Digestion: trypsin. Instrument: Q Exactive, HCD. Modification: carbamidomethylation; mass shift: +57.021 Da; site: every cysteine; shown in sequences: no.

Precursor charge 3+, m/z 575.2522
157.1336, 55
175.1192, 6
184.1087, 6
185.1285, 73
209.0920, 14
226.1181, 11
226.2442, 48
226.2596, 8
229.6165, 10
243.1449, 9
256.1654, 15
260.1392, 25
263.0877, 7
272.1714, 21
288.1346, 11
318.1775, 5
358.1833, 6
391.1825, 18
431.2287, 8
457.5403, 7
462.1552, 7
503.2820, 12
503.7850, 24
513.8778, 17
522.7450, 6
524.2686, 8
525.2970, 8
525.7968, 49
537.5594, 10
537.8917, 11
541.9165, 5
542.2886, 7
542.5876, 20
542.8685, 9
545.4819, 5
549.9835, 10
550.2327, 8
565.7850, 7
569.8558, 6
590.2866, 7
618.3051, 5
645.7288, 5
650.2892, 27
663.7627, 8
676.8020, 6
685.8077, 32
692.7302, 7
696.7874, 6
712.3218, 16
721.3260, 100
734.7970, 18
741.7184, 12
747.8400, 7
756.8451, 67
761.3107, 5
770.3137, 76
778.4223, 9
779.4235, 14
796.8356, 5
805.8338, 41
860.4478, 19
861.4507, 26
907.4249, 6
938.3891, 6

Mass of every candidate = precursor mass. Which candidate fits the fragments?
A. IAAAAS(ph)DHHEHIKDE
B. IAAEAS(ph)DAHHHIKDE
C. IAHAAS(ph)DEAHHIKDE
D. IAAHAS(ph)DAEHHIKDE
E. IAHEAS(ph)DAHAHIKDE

A - IAAAAS(ph)DHHEHIKDE.

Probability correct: 99%
Fragment ions: [(157.1336, "a2"), (185.1285, "b2"), (256.1654, "b3"), (263.0877, "y2"), (391.1825, "y3"), (513.8778, "y13+++"), (522.7450, "y8++"), (537.5594, "y14+++"), (537.8917, "y14+++ isotope"), (618.3051, "b12-H3PO4++"), (650.2892, "y11-H3PO4++"), (663.7627, "y10++"), (685.8077, "y12-H3PO4++"), (721.3260, "y13-H3PO4++"), (734.7970, "y12++"), (756.8451, "y14-H3PO4++"), (761.3107, "y13-H2O++"), (770.3137, "y13++"), (796.8356, "y14-H2O++"), (805.8338, "y14++"), (907.4249, "y7")]